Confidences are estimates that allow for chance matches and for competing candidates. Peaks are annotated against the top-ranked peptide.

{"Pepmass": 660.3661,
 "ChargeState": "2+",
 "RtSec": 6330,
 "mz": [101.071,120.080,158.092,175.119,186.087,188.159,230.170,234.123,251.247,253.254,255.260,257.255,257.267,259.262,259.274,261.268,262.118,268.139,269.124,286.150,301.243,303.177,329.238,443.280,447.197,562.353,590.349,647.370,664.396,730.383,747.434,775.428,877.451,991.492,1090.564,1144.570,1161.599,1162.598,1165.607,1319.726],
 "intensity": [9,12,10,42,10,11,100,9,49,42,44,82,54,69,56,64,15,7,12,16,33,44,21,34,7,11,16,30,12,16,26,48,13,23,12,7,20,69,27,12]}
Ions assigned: y1+ +R = 175.119, y2+ +Q = 303.177, y6+ = 730.383, y7+ +F = 877.451, y8+ +N = 991.492, b1+ +[TMT6plex]-V = 329.238, b2+ +N = 443.280, b3+ +F = 590.349, b4+ +G = 647.370, b5+ +Q = 775.428, y1-NH3+ = 158.092, y2-NH3+ = 286.150, a1+ = 301.243, a3+ = 562.353, a5+ = 747.434, precursor+ = 1319.726, NFGQ internal = 447.197, imm(Q) = 101.071, imm(F) = 120.080, tag ion = 230.170
Proposed sequence: [TMT6plex]-VNFGQLEQR
How sure: 0.65
Not ruled out: [TMT6plex]-VNFGQIEQR 0.35
Mass alone cannot separate the I and L versions.
Observed mass: 1318.718 Da

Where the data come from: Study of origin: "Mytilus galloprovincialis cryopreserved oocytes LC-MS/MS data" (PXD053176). Sample origin: Mytilus galloprovincialis. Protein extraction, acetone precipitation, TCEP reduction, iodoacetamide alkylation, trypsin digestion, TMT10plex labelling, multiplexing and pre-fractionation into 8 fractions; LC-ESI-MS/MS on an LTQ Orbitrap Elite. Sample details: material: oocytes; multiplexed conditions: seawater control, DMSO 1.5 M, ethylene glycol 1.5 M, each cryoprotectant with flash freezing or monitored slow freezing; fraction: 5. Enzymatic digestion was performed using trypsin. Spectra from LTQ Orbitrap Elite.